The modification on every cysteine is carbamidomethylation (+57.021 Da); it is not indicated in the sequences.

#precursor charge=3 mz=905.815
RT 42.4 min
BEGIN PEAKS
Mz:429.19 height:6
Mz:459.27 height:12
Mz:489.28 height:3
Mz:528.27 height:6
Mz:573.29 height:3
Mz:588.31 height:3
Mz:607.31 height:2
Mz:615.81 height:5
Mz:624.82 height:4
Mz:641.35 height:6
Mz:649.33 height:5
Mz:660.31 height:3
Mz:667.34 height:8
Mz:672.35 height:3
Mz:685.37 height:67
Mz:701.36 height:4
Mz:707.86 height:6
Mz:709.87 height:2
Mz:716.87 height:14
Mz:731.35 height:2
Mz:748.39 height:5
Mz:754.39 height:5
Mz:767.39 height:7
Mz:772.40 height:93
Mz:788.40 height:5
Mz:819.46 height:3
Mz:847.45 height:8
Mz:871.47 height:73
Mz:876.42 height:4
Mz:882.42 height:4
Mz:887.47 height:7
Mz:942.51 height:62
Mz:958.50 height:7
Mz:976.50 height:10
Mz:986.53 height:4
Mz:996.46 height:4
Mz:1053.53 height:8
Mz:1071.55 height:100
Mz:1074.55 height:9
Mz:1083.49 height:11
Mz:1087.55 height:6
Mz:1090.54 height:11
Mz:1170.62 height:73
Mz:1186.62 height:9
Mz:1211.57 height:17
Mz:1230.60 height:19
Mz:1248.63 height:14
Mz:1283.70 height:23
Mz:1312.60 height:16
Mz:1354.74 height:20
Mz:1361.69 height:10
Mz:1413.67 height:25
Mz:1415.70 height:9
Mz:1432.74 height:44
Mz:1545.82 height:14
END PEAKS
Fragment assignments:
459.27 y4
588.31 y5
615.81 b11-H2O(2+)
624.82 b11(2+)
667.34 y6-H2O
672.35 b12-H2O(2+)
685.37 y6
707.86 b13-H2O(2+)
716.87 b13(2+)
754.39 y7-H2O
772.40 y7
819.46 a7
847.45 b7
871.47 y8
887.47 b16(2+)
942.51 y9
958.50 b8-H2O
976.50 b8
1053.53 y10-H2O
1071.55 y10
1090.54 b9
1170.62 y11
1230.60 b11-H2O
1248.63 b11
1283.70 y12
1354.74 y13
1361.69 b12
1415.70 b13-NH3
1432.74 b13
1545.82 b14
Peptide: VEKVDLYENGTIAIVEAVSPELGNR
Estimated confidence: 0.99
Could also be: none close
PTMs: none | Elemental formula: C119H195N31O41 | Calculated mass: 2714.4127 Da | Bond coverage: 14 of 24 | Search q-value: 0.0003 | Residues the ladder does not order: V1-Y7, G10-T11, L22-R25

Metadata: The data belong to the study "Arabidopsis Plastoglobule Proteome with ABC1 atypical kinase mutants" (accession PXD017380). The sample was obtained from Arabidopsis thaliana. Sample details: strain: Col-0; time: 2.5 weeks growth; medium: soil, 16 hour photoperiod. Protease: trypsin. Data were collected on Q Exactive.